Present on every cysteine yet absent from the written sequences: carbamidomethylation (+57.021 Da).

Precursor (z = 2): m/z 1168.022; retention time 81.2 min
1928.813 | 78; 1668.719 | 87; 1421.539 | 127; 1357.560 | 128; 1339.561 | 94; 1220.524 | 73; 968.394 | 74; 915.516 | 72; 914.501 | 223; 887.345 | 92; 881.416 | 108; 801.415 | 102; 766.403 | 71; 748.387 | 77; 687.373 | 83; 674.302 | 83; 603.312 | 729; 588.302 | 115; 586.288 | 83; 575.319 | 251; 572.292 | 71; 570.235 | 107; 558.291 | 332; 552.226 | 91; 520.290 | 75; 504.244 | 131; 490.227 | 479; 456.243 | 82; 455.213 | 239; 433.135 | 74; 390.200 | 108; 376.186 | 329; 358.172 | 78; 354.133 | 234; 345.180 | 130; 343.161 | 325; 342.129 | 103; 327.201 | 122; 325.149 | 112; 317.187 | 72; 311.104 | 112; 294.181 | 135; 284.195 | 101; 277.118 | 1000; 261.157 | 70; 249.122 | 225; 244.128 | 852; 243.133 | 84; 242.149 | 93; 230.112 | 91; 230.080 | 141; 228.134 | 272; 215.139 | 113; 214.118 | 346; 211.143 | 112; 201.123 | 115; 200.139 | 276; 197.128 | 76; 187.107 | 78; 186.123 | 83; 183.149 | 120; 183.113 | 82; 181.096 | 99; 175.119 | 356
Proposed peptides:
1. FEVNIPTLPDEIDM[Oxidation]STYM[Oxidation]ST (probable, 90%)
Elemental formula: C101H155N21O38S2
Calculated monoisotopic mass: 2334.0283 Da
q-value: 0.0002
Protein's organism: Phaeodactylum tricornutum
What each peak is: a2 = 249.122 | b2 = 277.118 | internal-EVN-H2O = 325.149 | internal-VNI = 327.201 | internal-PDE = 342.129 | internal-EVN = 343.161 | y3 = 354.133 | b3-H2O = 358.172 | b3 = 376.186 | internal-LPDE = 455.213 | internal-EVNI = 456.243 | b4 = 490.227 | a5 = 575.319 | b5-NH3 = 586.288 | b5 = 603.312 | b7 = 801.415 | b8 = 914.501 | y12 = 1421.539 | y15-CH4SO = 1668.719

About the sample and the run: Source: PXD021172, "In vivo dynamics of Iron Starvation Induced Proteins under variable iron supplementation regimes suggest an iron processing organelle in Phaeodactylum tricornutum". Source organism: Phaeodactylum tricornutum. Sample details: material: cells. Proteolytic enzyme: trypsin. Tandem mass spectra were obtained on Q Exactive Plus.